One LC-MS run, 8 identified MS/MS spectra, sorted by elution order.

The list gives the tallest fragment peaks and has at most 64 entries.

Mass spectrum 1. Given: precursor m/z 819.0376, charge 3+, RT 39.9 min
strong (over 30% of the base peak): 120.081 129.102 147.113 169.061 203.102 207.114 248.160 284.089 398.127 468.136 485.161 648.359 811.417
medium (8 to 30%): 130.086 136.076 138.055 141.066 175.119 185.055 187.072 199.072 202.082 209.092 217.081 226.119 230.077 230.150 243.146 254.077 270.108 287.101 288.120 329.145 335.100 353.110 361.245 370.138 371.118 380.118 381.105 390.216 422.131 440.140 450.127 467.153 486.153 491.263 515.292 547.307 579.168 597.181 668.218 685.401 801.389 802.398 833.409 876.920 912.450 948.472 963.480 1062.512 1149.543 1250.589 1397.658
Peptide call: EGDNSEASFGGVDKNHYTGELTK [0.99]
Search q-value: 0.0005 | Observed mass: 2454.091 Da
Fragment matches: immonium F 120.081, y1-H2O+ 129.102, y1-NH3+ 130.086, immonium Y 136.076, y1+ 147.113, b2-H2O+ 169.061, b2+ 187.072, y2-H2O+ 230.150, y2+ 248.160, internal SEA-H2O 270.108, b3-H2O+ 284.089, internal SEA 288.120, internal GGVD 329.145, y3+ 361.245, b4-H2O+ 398.127, b5-H2O+ 485.161, b5-NH3+ 486.153, y5+ 547.307, y6+ 648.359, y7+ 811.417, y15++ 833.409, y16++ 876.920, y17++ 912.450, y8+ 948.472, y9+ 1062.512

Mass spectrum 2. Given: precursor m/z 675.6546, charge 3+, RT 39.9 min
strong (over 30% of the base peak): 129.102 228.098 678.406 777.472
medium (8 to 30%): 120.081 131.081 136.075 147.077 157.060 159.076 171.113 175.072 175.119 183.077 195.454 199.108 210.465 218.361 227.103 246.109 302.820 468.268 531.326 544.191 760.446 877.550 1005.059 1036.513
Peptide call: SSASPEDSDGSEVVPLHGVR [0.90]
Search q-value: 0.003 | Observed mass: 2023.942 Da
Fragment matches: internal SA-CO 131.081, a2+ 147.077, b2-H2O+ 157.060, internal SA 159.076, b2+ 175.072, y1+ 175.119, internal PE-CO 199.108, internal PE 227.103, b3-H2O+ 228.098, b3+ 246.109, y4+ 468.268, internal PEDSD 544.191, y6+ 678.406, y7-NH3+ 760.446, y7+ 777.472

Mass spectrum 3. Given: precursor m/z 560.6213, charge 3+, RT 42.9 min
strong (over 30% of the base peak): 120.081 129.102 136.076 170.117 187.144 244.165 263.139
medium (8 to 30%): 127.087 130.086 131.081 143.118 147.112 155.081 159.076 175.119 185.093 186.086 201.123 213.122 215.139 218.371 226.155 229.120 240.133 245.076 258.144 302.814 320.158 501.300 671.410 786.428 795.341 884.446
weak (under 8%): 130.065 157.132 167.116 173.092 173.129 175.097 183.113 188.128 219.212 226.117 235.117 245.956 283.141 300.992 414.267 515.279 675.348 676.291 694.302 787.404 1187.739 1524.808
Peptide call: ASDEKYTVDGISGIPK [0.99]
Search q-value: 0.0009 | Observed mass: 1678.842 Da
Fragment matches: y1-H2O+ 129.102, y1-NH3+ 130.086, a2+ 131.081, immonium Y 136.076, y1+ 147.112, b2+ 159.076, y2-H2O+ 226.155, internal GIS-H2O 240.133, y2+ 244.165, internal GIS 258.144, y4+ 414.267, y5+ 501.300, y7+ 671.410, b6-H2O+ 676.291, b6+ 694.302, y8+ 786.428, b7+ 795.341

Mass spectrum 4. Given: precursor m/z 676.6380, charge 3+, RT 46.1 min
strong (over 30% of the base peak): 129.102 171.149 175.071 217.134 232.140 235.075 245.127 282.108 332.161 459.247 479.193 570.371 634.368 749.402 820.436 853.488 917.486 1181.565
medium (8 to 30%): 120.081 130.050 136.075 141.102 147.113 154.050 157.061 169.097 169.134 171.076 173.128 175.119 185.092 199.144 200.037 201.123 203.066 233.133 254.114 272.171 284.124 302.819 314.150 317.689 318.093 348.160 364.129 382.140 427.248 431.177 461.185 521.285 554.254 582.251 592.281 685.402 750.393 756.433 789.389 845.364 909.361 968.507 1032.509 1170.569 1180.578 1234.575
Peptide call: DSPFSM(ox)ISDDPADIRAM(ox)K [0.99]
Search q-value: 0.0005 | Observed mass: 2026.892 Da
Fragment matches: immonium F 120.081, y1-H2O+ 129.102, y1+ 147.113, a2+ 175.071, b2+ 203.066, b3-H2O+ 282.108, internal DPA 284.124, internal SPF-H2O 314.150, y5++ 317.689, internal SDD 318.093, internal SPF 332.161, y3-NH3+ 348.160, y8-CH4SO++ 427.248, internal ISDD 431.177, y8++ 459.247, internal PFSM(ox) 479.193, y4+ 521.285, y5-CH4SO+ 570.371, internal PFSM(ox)I 592.281, y5+ 634.368, y6-CH4SO+ 685.402, y6+ 749.402, y7-CH4SO+ 756.433, y7+ 820.436, y8-CH4SO+ 853.488, y8+ 917.486, y9+ 1032.509, y11-CH4SO+ 1170.569, y11+ 1234.575

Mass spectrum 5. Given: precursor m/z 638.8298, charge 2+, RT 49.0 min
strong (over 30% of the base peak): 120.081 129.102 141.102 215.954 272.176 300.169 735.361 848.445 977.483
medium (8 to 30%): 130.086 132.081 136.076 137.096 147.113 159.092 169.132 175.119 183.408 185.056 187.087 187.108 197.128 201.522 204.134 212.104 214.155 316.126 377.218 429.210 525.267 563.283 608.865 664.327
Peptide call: LWELATGETTR [0.99]
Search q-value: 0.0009 | Observed mass: 1275.645 Da
Fragment matches: immonium W 159.092, y1+ 175.119, a2+ 272.176, b2+ 300.169, y3+ 377.218, b3+ 429.210, y5+ 563.283, y6+ 664.327, y7+ 735.361, y8+ 848.445, y9+ 977.483

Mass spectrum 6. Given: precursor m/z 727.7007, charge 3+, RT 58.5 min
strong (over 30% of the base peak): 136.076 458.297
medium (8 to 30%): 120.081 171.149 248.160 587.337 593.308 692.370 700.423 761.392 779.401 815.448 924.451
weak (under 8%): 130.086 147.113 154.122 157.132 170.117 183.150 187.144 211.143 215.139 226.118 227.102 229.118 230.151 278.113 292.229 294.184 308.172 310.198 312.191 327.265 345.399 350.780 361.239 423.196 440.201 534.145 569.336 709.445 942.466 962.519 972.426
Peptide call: LGHGLDVSYYNFDIEPLTK [0.99]
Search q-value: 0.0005 | Observed mass: 2180.080 Da
Fragment matches: immonium F 120.081, y1-NH3+ 130.086, immonium Y 136.076, y1+ 147.113, internal PL-CO 183.150, internal LT-CO 187.144, internal PL 211.143, internal LT 215.139, internal EP 227.102, internal LD 229.118, y2-H2O+ 230.151, y2+ 248.160, internal YN 278.113, b3+ 308.172, internal PLT 312.191, y3+ 361.239, internal HGLD 423.196, y4+ 458.297, y5-H2O+ 569.336, y5+ 587.337, b6+ 593.308, b7+ 692.370, y6+ 700.423, b8-H2O+ 761.392, b8+ 779.401, y7+ 815.448, b9-H2O+ 924.451, b9+ 942.466, y8+ 962.519

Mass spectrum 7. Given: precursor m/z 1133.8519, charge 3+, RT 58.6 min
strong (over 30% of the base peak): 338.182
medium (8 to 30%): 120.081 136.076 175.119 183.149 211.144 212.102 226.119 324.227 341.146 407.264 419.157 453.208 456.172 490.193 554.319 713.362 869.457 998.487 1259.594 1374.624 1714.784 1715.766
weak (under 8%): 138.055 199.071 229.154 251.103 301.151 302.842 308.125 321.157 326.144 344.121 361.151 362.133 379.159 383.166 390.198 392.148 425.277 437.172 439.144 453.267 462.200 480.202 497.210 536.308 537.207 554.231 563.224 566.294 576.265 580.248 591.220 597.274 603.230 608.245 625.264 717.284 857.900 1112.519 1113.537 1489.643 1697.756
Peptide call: ESYGAPLLTEPNNGNGAPQDDFNEGVFIDYR [0.90]
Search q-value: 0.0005 | Observed mass: 3398.534 Da
Fragment matches: immonium F 120.081, immonium Y 136.076, y1+ 175.119, internal PL-CO 183.149, b2-H2O+ 199.071, internal PL 211.144, internal PN 212.102, internal PQ 226.119, internal SY 251.103, internal SYG 308.125, y2-NH3+ 321.157, internal PLL 324.227, internal PNN 326.144, y2+ 338.182, internal EPN 341.146, b3-H2O+ 362.133, internal SYGA 379.159, internal PNNG 383.166, b4-H2O+ 419.157, internal PLLT 425.277, b4+ 437.172, y3+ 453.208, internal PQDD 456.172, b5-H2O+ 490.193, internal PNNGN 497.210, internal PNNGNG 554.231, internal PLLTE 554.319, y4+ 566.294, y5+ 713.362, internal PQDDFN 717.284, y14++ 857.900, y7+ 869.457, y8+ 998.487, y9+ 1112.519, y10+ 1259.594, y11+ 1374.624, y12+ 1489.643, y14-NH3+ 1697.756, y14+ 1714.784

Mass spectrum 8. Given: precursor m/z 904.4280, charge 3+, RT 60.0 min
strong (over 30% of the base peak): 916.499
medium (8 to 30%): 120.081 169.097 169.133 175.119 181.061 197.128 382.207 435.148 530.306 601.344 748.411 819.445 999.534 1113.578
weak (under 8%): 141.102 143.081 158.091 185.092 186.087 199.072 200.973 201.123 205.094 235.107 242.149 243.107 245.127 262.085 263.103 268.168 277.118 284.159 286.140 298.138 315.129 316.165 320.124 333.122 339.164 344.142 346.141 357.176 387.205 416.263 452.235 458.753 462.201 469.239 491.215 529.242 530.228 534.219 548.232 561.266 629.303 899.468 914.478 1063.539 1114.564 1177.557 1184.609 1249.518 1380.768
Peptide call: AAVDGFDLDFESPVANM(ox)PAFANQLR [0.99]
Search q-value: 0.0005 | Observed mass: 2710.262 Da
Fragment matches: immonium F 120.081, internal PA-CO 141.102, b2+ 143.081, y1-NH3+ 158.091, internal PA 169.097, internal PV-CO 169.133, y1+ 175.119, internal SP 185.092, internal AN 186.087, internal PV 197.128, internal FD-CO 235.107, b3+ 242.149, internal NQ 243.107, internal NM(ox) 262.085, internal FD 263.103, internal PVA 268.168, internal FE 277.118, internal SPV 284.159, internal AVD 286.140, internal PAF 316.165, internal DGF 320.124, internal ANM(ox) 333.122, b4-H2O+ 339.164, internal DLD 344.142, b4+ 357.176, internal PVAN 382.207, internal PAFA 387.205, y3+ 416.263, internal DGFD 435.148, y8++ 458.753, internal FDLD 491.215, internal PVANM(ox) 529.242, y4+ 530.306, b6+ 561.266, y5+ 601.344, internal PAFANQ 629.303, y6+ 748.411, y7+ 819.445, y8-NH3+ 899.468, y8+ 916.499, y9-CH4SO+ 999.534, y9+ 1063.539, y10-CH4SO+ 1113.578, y10+ 1177.557, y11-CH4SO+ 1184.609, b12-H2O+ 1249.518

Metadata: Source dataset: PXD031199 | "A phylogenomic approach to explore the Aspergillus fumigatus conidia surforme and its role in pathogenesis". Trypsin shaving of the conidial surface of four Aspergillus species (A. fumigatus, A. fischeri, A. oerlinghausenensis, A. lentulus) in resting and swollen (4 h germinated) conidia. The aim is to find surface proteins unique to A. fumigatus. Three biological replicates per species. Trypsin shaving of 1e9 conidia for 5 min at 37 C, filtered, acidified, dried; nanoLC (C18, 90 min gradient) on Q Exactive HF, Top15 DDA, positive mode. Proteolysis: trypsin. Measurements were performed with Q Exactive HF as the instrument.